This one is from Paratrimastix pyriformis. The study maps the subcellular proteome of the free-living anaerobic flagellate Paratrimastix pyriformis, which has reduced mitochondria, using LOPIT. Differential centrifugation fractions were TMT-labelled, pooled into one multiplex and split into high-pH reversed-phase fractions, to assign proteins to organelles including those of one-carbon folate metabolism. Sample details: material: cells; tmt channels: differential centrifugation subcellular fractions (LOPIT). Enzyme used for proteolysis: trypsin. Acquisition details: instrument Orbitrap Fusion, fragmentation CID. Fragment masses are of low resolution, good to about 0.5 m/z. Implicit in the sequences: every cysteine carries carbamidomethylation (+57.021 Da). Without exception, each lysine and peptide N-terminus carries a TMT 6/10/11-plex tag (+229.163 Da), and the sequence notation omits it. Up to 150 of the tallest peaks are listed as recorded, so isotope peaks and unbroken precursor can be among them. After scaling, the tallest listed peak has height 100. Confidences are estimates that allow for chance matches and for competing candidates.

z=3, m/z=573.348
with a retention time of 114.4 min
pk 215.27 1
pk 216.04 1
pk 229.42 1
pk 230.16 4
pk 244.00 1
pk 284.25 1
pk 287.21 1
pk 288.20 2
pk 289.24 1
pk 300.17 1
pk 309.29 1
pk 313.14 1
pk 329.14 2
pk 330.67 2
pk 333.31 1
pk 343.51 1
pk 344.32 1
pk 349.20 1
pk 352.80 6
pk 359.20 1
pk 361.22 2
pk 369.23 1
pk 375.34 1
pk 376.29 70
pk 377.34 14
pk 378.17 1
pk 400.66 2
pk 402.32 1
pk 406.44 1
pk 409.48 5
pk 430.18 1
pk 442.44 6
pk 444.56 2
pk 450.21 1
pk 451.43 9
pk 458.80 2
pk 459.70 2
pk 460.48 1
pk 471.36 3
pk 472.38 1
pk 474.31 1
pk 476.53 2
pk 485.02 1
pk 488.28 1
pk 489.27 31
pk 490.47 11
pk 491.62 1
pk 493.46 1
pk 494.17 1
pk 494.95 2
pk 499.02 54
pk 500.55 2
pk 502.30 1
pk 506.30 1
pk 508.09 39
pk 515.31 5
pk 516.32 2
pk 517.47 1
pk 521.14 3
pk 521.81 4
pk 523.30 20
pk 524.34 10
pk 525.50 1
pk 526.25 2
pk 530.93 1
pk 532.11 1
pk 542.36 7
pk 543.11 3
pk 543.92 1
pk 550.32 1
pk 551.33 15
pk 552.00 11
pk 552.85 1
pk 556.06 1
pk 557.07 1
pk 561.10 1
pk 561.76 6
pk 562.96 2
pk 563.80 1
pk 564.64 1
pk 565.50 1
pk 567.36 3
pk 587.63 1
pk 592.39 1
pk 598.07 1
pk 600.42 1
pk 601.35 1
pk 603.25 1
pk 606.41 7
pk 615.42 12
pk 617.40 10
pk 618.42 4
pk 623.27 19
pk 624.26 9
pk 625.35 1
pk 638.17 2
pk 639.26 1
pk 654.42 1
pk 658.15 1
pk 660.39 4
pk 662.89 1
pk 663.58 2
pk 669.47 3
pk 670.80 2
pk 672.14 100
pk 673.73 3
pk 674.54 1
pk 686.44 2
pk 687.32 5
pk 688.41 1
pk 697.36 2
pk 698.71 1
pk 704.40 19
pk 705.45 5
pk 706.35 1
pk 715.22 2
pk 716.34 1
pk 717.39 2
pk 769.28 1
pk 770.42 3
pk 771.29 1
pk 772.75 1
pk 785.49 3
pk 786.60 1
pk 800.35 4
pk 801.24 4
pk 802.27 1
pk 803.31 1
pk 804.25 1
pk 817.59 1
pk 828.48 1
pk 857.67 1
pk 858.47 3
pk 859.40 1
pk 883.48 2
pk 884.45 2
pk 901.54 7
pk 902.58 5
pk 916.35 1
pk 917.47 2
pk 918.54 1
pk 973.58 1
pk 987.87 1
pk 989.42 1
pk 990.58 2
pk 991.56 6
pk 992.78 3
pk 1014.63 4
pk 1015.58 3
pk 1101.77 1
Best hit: LTAPGMTISQLK
Match probability: 99%
PTMs: only the fixed ones
Chemical formula: C71[13C]8H138N16[15N]2O21S
Explained intensity: 60%
Bonds covered: 8 of 11
From protein: Phosphomannomutase (PAPYR_8123, A0ABQ8UBI2)
Protein positions: 543-554
Neutral mass: 1717.022 Da
Assignments:
- 352.80: y4²⁺
- 376.29: y1
- 377.34: y1+i
- 451.43: b7²⁺
- 459.70: y6²⁺
- 471.36: y2-H2O
- 472.38: y2-H2O+i
- 489.27: y2
- 490.47: y2+i
- 499.02: b8-H2O²⁺
- 508.09: b8²⁺
- 515.31: b3
- 516.32: b3+i
- 551.33: b9²⁺
- 615.42: b10²⁺
- 617.40: y3
- 618.42: y3+i
- 669.47: b5
- 672.14: b11²⁺
- 704.40: y4
- 705.45: y4+i
- 800.35: b6
- 883.48: b7-H2O
- 1014.63: b8
- 1015.58: b8+i